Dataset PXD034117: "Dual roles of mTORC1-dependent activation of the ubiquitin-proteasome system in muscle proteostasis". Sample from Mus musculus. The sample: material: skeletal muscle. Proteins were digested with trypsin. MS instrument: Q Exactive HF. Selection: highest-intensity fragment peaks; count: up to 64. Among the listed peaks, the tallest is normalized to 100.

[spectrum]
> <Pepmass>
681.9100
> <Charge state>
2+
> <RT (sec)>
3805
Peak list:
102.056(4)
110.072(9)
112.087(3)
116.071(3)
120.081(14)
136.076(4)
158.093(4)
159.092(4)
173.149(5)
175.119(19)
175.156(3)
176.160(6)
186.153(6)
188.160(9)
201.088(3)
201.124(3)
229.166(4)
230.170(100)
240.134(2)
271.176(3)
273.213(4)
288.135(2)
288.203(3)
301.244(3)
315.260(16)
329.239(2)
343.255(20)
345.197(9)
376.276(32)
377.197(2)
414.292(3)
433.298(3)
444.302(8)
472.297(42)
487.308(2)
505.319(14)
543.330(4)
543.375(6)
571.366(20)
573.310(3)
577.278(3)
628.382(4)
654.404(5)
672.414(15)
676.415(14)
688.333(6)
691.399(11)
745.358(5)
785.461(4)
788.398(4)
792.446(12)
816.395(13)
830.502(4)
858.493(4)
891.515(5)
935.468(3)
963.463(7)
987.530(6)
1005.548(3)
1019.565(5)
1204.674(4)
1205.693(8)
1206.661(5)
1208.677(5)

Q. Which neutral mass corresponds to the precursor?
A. 1361.805 Da, obtained as 2 × (m/z − 1.00728).

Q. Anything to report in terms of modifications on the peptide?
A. Yes; a TMT 6/10/11-plex tag on the N-terminus and a TMT 6/10/11-plex tag on K7.

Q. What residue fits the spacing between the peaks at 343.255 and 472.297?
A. The separation is 129.042, consistent with glutamate (E) at residue mass 129.043.

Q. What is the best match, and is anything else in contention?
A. (tmt)-LEVTWEK(tmt), 99%

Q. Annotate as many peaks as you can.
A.
| m/z | ion |
|---|---|
| 102.056 | imm(E) |
| 159.092 | imm(W) |
| 230.170 | cleaved tag |
| 315.260 | a1 |
| 343.255 | b1 |
| 376.276 | y1 |
| 444.302 | a2 |
| 472.297 | b2 |
| 487.308 | y2-H2O |
| 505.319 | y2 |
| 543.375 | a3 |
| 571.366 | b3 |
| 654.404 | b4-H2O |
| 672.414 | b4 |
| 691.399 | y3 |
| 792.446 | y4 |
| 830.502 | a5 |
| 858.493 | b5 |
| 891.515 | y5 |
| 987.530 | b6 |
Further peaks fit a co-eluting peptide: (tmt)-DVEDGAFLLR/2 at m/z 682.38, with y1 175.119, y2 288.203, b3 573.310, y6 676.415, b4 688.333, b5 745.358, b6 816.395, b7 963.463